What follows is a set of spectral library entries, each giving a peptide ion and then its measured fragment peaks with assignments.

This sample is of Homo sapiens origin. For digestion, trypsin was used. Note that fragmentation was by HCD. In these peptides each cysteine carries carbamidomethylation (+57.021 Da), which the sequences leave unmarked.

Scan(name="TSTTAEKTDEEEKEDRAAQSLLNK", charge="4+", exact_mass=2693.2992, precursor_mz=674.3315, peaks=[(129.102,1.00,"y1-H2O"),(130.086,0.20,"y1-NH3"),(136.076,0.15),(143.081,0.16),(147.113,0.24,"y1"),(159.092,0.23),(161.092,0.55,"a2"),(171.076,0.10,"b2-H2O"),(173.092,0.13),(175.107,0.09),(185.092,0.14),(189.087,0.30,"b2"),(209.092,0.08),(224.103,0.14),(226.118,0.30),(228.097,0.09),(240.134,0.24),(244.129,0.21,"y2-NH3"),(254.113,0.08),(258.144,0.09),(261.155,0.75,"y2"),(272.123,0.22,"b3-H2O"),(318.176,0.27),(337.188,0.09),(358.150,0.10),(359.134,0.09),(374.240,0.16,"y3"),(487.231,0.08),(504.255,0.77),(558.312,0.11,"y10^2"),(581.296,0.10),(602.049,0.09,"y21^4"),(603.327,0.09),(622.832,0.11,"y11^2"),(636.309,0.11),(636.560,0.08),(649.321,0.08),(657.338,0.13),(686.882,0.09,"y12^2"),(702.023,0.10,"y18^3"),(730.664,0.08),(739.035,0.10),(739.698,0.15),(745.372,0.15),(768.712,0.17,"y20^3"),(802.397,0.20,"y21^3"),(815.406,0.09),(836.085,0.13,"y22^3"),(836.412,0.31,"y22^3 iso1"),(850.422,0.13),(865.093,0.12,"y23^3"),(880.451,0.09,"y15^2"),(922.456,0.10),(938.460,0.08),(980.479,0.09),(988.480,0.30,"y17^2"),(1002.474,0.11),(1016.483,0.11),(1031.527,0.11),(1036.002,0.09),(1044.019,0.10,"y18-NH3^2"),(1052.537,0.14,"y18^2"),(1067.003,0.08),(1117.057,0.08,"y19^2")])
ID confidence: 0.99